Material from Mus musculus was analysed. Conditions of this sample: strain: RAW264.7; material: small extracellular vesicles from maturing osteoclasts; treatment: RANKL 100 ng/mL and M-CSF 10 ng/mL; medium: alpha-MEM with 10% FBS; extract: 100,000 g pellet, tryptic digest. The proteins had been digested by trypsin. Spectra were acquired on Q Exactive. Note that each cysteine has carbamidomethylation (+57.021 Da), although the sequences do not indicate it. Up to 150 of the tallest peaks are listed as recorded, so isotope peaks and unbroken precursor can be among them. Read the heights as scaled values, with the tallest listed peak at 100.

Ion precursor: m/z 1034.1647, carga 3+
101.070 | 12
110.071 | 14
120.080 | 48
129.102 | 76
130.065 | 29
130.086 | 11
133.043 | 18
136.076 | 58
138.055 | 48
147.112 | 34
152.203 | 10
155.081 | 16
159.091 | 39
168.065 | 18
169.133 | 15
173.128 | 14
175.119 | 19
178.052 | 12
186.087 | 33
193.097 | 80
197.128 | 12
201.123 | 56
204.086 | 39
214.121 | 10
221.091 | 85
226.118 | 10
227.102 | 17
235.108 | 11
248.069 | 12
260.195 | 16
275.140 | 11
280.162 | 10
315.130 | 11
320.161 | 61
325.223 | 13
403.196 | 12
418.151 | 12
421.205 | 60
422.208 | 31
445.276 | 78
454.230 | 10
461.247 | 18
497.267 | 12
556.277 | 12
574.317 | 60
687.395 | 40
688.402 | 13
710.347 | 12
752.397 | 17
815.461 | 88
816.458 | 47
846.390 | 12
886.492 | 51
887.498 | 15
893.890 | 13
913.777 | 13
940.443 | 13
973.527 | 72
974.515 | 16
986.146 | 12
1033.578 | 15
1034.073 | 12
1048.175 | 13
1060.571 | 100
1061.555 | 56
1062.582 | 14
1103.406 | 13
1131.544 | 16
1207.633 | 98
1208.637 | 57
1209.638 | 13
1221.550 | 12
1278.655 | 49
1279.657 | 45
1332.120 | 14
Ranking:
1. GYVTPVKNQGQCGSCWAFSSAGALEGQLK	90%
Modifications: only the fixed ones
Theoretical neutral mass: 3099.4542 Da
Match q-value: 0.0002
Taxon: Mus musculus
Neutral mass: 3099.472 Da
Stretches of unproven order: G1-Y2, P5-W16, G22-A23, G26-Q27
Peaks accounted for: immonium Q at 101.070, immonium F at 120.080, y(1)-18 at 129.102, y(1)-17 at 130.086, immonium C(cam) at 133.043, immonium Y at 136.076, y(1) at 147.112, immonium W at 159.091, internal-PV-28 at 169.133, internal-VT-28 at 173.128, internal-QG at 186.087, a(2) at 193.097, internal-PV at 197.128, internal-VT at 201.123, b(2) at 221.091, internal-FS at 235.108, internal-SC at 248.069, y(2) at 260.195, internal-EGQ at 315.130, b(3) at 320.161, internal-PVK at 325.223, b(4)-18 at 403.196, internal-CWA at 418.151, b(4) at 421.205, b(4) M+1 at 422.208, y(4) at 445.276, y(5) at 574.317, y(6) at 687.395, y(6) M+1 at 688.402, y(8) at 815.461, y(8) M+1 at 816.458, y(9) at 886.492, y(9) M+1 at 887.498, y(10) at 973.527, y(11) at 1060.571, y(12) at 1207.633, y(12) M+1 at 1208.637, y(12) M+2 at 1209.638, y(13) at 1278.655, y(13) M+1 at 1279.657, y(25)-17^2 at 1332.120